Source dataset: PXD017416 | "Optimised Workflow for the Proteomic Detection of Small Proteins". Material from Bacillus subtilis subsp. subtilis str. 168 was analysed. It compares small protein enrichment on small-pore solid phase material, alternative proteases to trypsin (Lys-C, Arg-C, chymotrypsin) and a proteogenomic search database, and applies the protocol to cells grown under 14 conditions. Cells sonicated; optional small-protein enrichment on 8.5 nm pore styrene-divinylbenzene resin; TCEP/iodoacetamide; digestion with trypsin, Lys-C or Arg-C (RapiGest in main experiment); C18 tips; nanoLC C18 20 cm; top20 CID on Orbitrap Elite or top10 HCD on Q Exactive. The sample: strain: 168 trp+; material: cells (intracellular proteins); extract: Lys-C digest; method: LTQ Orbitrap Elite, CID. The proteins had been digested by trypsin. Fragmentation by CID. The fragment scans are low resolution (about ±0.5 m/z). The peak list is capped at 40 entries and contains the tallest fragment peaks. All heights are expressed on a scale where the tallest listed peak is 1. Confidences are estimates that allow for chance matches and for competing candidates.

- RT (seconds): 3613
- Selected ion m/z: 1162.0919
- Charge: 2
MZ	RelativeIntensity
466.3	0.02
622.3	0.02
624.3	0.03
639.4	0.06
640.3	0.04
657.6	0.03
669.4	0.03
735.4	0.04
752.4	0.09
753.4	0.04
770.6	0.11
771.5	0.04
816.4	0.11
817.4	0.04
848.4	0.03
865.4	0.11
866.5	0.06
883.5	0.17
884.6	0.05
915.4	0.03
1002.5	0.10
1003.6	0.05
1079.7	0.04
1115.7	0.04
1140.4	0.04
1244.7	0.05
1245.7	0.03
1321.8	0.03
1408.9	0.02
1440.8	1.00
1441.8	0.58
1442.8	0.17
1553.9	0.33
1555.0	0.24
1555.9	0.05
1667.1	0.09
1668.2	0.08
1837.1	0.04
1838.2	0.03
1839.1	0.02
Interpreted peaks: 816.4: y6 | 915.4: y7 +V | 1002.5: y8 +S | 1115.7: y9 +I | 1244.7: y10 +E | 1440.8: y12 +PV | 1553.9: y13 +I | 1667.1: y14 +I | 1837.1: y16 +GL | 657.6: b7 | 770.6: b8 +I | 883.5: b9 +I | 1079.7: b11 +PV | 1321.8: b13 +EI | 1408.9: b14 +S | 639.4: b7-H2O | 752.4: b8-H2O | 865.4: b9-H2O | 771.5: b8 iso1 | 817.4: y6 iso1 | 884.6: b9 iso1 | 1003.6: y8 iso1 | 1245.7: y10 iso1 | 1441.8: y12 iso1 | 1555.0: y13 iso1 | 1668.2: y14 iso1 | 1838.2: y16 iso1
Hits: {"TADQAGLIIPVEISVYEDRSF": "90%"}
Elemental formula: C104H163N25O35
Mass error: -2.2 ppm
Share of listed intensity explained: 86%
Backbone bonds with an ion: 9 of 20
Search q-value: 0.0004
Protein's organism: Bacillus subtilis
Observed mass: 2322.169 Da